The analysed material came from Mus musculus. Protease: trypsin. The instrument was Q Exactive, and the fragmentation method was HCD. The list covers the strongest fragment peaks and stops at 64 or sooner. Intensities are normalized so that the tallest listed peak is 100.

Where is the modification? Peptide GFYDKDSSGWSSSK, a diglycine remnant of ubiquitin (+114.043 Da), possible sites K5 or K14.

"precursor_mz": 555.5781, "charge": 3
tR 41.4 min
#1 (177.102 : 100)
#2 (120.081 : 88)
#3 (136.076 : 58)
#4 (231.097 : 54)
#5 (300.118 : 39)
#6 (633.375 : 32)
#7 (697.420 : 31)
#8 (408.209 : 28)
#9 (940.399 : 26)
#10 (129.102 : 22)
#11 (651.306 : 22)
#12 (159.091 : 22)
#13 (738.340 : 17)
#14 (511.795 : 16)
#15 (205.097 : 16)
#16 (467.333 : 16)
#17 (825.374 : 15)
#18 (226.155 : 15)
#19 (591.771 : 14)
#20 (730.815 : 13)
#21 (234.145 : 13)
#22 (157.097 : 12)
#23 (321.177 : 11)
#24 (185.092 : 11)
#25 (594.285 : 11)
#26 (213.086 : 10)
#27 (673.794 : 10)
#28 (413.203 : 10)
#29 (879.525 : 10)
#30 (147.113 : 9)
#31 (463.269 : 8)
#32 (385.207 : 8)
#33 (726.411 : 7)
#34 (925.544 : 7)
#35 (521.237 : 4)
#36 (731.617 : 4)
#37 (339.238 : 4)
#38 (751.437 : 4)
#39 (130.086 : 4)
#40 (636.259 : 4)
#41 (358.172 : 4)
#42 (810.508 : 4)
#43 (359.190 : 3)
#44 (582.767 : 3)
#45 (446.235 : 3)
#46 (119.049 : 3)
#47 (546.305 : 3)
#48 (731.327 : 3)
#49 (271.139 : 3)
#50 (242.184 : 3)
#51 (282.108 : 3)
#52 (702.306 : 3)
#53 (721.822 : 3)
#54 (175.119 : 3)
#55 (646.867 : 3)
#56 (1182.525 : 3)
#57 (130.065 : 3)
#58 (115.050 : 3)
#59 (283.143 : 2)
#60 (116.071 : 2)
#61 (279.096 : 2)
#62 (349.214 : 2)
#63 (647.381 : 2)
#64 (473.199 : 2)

Putting the modification on K5 matches y4 at 408.209, y6 at 651.306 and y9 at 940.399; putting it on K14 does not. Result: site K5, GFYDK(+114.04)DSSGWSSSK.

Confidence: 0.99
What each peak is: 147.113 (y1), 234.145 (y2), 321.177 (y3), 408.209 (y4), 594.285 (y5), 651.306 (y6), 738.340 (y7), 825.374 (y8), 940.399 (y9), 1182.525 (y10), 591.771 (y10^2), 730.815 (y12^2), 205.097 (b2), 129.102 (y1-H2O), 130.086 (y1-NH3), 582.767 (y10-H2O^2), 177.102 (a2), 279.096 (YD internal), 358.172 (DK(+114.04) internal), 473.199 (DK(+114.04)D internal), 521.237 (YDK(+114.04) internal), 636.259 (YDK(+114.04)D internal), 120.081 (F immonium), 136.076 (Y immonium), 159.091 (W immonium)